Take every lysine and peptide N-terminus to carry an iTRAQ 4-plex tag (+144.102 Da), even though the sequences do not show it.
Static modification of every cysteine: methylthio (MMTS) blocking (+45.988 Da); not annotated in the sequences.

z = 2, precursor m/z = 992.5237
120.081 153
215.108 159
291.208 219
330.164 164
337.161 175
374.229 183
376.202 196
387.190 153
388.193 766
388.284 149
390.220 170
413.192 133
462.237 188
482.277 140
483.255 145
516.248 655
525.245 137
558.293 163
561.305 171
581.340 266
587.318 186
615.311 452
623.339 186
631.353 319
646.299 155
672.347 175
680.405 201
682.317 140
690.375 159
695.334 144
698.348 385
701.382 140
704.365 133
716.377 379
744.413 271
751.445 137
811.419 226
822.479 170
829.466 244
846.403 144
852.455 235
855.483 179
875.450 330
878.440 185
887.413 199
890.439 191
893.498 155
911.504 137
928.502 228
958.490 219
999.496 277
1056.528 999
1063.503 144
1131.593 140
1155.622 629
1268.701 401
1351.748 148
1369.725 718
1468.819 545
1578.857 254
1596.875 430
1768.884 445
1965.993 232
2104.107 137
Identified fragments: y8 = 852.455; y10 = 1056.528; y11 = 1155.622; y12 = 1268.701; y13 = 1369.725; y14 = 1468.819; y15 = 1596.875; b3 = 388.193; b4 = 516.248; b5 = 615.311; b6 = 716.377; b7 = 829.466; y13-H2O = 1351.748; y15-H2O = 1578.857; b6-H2O = 698.348; b8-NH3 = 911.504; Imm-F = 120.081
Peptide: AGDQVTLVGFGSFLVSSR
Certainty: 90%
Calculated monoisotopic mass: 1983.0547 Da
Intensity explained: 46%
Taxon: Acidithiobacillus ferrooxidans
Order taken from the database: A1-D3, G9-F10, G11-R18

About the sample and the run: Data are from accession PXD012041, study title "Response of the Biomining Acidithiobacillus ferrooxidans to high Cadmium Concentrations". The sample comes from Acidithiobacillus ferrooxidans ATCC 53993. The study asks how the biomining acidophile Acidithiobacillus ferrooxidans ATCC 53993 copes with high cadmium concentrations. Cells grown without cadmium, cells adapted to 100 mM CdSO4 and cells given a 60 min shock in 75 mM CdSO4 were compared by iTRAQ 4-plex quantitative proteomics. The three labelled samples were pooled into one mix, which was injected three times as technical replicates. Recorded for this sample: strain: ATCC 53993; material: cells; itraq mix: control (114), adapted to 100 mM CdSO4 (115), 60 min shock in 75 mM CdSO4 (116). Proteins were cut into peptides with trypsin. The experiment used TripleTOF 5600 as its mass spectrometer.